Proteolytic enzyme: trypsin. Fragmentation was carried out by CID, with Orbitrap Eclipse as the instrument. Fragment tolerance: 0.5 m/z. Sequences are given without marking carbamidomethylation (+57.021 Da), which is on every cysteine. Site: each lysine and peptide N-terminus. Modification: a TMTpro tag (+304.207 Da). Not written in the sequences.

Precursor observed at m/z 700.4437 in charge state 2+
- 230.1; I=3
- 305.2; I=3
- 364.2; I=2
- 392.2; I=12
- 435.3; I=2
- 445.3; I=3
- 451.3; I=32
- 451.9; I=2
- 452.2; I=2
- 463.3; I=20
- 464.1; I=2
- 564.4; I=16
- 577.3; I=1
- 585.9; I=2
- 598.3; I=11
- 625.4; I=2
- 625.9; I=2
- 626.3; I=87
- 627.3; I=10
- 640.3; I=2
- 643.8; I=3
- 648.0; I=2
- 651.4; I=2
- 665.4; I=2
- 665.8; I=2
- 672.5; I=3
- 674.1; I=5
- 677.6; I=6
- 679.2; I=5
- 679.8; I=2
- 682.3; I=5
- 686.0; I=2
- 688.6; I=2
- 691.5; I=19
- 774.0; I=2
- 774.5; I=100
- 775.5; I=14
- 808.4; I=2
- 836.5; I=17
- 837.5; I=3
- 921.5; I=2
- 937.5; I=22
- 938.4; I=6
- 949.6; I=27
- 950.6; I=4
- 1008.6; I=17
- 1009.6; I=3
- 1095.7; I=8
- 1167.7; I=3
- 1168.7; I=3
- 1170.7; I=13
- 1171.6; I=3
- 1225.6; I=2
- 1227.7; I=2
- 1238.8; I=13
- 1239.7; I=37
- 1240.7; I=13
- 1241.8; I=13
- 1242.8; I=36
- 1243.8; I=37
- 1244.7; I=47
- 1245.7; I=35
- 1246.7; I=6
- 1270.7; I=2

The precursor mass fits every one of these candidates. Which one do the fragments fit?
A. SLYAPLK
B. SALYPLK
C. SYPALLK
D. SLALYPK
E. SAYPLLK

SAYPLLK, listed as E. Ion matches (b and y): 6 for A, 8 for B, 7 for C, 4 for D and 11 for E.

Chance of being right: 0.99
Assigned peaks: 451.3 = y1 | 564.4 = y2 | 677.6 = y3 | 774.5 = y4 | 937.5 = y5 | 1008.6 = y6 | 392.2 = b1 | 463.3 = b2 | 626.3 = b3 | 836.5 = b5 | 949.6 = b6 | 445.3 = b2-H2O | 364.2 = a1 | 435.3 = a2 | 598.3 = a3 | 691.5 = precursor-H2O(2+) | 464.1 = b2+i | 627.3 = b3+i | 775.5 = y4+i | 837.5 = b5+i | 938.4 = y5+i | 950.6 = b6+i | 1009.6 = y6+i